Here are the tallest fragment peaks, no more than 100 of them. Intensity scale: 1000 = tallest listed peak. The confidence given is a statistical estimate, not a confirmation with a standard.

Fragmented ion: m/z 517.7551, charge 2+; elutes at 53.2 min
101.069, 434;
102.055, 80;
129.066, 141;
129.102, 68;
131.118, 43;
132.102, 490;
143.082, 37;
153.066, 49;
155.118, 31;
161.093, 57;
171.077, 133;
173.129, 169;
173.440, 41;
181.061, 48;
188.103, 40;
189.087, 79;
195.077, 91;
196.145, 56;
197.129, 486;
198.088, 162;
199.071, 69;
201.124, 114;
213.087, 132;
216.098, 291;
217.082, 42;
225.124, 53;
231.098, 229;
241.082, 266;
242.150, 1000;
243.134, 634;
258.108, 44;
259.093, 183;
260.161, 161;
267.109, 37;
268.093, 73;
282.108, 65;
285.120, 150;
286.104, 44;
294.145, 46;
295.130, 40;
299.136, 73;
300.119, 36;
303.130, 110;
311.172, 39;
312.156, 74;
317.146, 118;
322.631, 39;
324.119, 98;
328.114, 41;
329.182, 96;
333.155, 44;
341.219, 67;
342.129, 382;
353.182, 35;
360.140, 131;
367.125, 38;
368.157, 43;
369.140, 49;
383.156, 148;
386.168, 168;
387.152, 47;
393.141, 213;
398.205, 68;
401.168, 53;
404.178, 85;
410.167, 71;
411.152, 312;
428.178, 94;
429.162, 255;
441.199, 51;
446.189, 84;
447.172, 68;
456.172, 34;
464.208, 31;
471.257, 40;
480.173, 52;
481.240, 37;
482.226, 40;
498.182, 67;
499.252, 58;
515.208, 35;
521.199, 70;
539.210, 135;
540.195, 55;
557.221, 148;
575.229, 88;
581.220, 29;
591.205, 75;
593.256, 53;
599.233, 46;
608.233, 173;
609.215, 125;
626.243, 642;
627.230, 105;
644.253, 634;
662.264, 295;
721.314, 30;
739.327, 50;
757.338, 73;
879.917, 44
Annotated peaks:
ion	m/z
y1 +I	132.10
y2 +Q	260.16
b2 +EE	259.09
b3 +T	360.14
b4 +S	447.17
b5 +Q	575.23
b6 +S	662.26
y2-H2O	242.15
y2-NH3	243.13
b2-H2O	241.08
b3-H2O	342.13
b4-H2O	429.16
b5-H2O	557.22
b6-H2O	644.25
b7-H2O	757.34
a1	102.06
a2	231.10
internal-SQS-H2O	285.12
internal-TSQ-H2O	299.14
internal-SQS	303.13
internal-QSL-H2O	311.17
internal-TSQ	317.15
internal-QSL	329.18
internal-TSQS	404.18
internal-ETSQ	446.19
Rank 1: EETSQSLQI
How sure: confident
Lower-ranked matches: none
Theoretical neutral mass: 1033.4928 Da; Mass error: +2.8 ppm; Source protein: Nucleoprotein TPR (TPR, P12270); Position in protein: 1910-1918; Measured neutral mass: 1033.496 Da

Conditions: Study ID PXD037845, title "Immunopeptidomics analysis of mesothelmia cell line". Species sampled: Homo sapiens. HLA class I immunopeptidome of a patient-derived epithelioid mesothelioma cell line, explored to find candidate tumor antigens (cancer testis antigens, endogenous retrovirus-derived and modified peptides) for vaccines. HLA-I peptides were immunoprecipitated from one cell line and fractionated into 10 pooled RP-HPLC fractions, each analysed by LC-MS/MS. The workflow contained no protease digestion step. The peptides were measured on Orbitrap Fusion.